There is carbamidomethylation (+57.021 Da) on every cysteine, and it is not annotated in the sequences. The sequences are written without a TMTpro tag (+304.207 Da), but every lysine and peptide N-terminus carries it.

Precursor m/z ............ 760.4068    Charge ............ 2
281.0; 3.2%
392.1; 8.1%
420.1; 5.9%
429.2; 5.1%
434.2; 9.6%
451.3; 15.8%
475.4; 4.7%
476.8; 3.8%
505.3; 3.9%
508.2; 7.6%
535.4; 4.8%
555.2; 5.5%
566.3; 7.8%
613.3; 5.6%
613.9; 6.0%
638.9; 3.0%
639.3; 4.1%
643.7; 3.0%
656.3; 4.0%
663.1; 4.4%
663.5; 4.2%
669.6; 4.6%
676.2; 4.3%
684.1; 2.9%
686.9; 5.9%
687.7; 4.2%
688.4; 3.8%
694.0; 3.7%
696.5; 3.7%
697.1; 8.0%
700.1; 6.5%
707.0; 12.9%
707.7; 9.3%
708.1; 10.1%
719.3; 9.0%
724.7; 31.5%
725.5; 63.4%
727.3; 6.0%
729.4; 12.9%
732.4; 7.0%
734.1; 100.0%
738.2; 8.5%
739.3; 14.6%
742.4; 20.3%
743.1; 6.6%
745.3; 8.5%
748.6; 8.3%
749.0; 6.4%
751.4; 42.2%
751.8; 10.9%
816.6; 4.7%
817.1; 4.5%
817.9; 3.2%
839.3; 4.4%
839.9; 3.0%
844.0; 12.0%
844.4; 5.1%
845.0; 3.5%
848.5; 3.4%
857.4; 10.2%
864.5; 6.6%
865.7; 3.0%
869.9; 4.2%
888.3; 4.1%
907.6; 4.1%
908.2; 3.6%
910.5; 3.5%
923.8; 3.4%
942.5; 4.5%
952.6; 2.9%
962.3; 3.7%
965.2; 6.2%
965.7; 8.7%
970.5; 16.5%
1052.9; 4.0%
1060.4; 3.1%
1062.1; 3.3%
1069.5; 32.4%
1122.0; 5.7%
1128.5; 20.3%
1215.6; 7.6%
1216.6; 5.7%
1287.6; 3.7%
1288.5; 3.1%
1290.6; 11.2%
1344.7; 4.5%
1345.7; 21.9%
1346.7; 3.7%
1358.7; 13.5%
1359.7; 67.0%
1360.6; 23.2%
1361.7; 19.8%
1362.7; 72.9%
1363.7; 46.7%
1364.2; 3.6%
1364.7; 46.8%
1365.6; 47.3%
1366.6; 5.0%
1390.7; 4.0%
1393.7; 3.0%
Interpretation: SYTNSLVFER (0.99)
Explained intensity: 22%
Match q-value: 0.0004
Protein: Nucleoside-diphosphate-sugar epimerase (KY5_6648, A0A291QJI3)
Residues: 165-174
Protein's organism: Streptomyces formicae
Residues the ladder does not order: N4-S5
Matched peaks: 392.1 [b1]; 434.2 [y3-NH3]; 451.3 [y3]; 555.2 [b2]; 656.3 [b3]; 732.4 [y6-H2O]; 742.4 [a4]; 751.4 [parent-H2O^2]; 839.3 [b5-H2O]; 857.4 [b5]; 864.5 [y7]; 865.7 [y7 13C]; 942.5 [a6]; 952.6 [b6-H2O]; 965.7 [y8]; 970.5 [b6]; 1069.5 [b7]; 1128.5 [y9]; 1216.6 [b8]; 1345.7 [b9]; 1346.7 [b9 13C]

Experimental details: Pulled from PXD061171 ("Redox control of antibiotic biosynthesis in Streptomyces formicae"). The sample originates from Streptomyces formicae. The study examines how the formicamycin biosynthetic gene cluster in Streptomyces formicae is regulated by its pathway-specific regulators, including the redox-sensitive MarR-family repressor ForJ. Whole-cell proteomics compared wild type with a forJ deletion mutant grown on solid medium, using TMT16plex multiplexing with high-pH reversed-phase fractionation. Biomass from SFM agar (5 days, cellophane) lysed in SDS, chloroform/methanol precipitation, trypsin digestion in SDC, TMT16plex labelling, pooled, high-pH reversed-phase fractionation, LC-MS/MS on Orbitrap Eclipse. Recorded for this sample: material: whole-cell biomass; medium: SFM agar; time: 5 days growth. The peptides result from digestion with trypsin. Run on Orbitrap Eclipse, fragmented with CID. Low-resolution MS/MS; allow 0.5 m/z on fragment masses.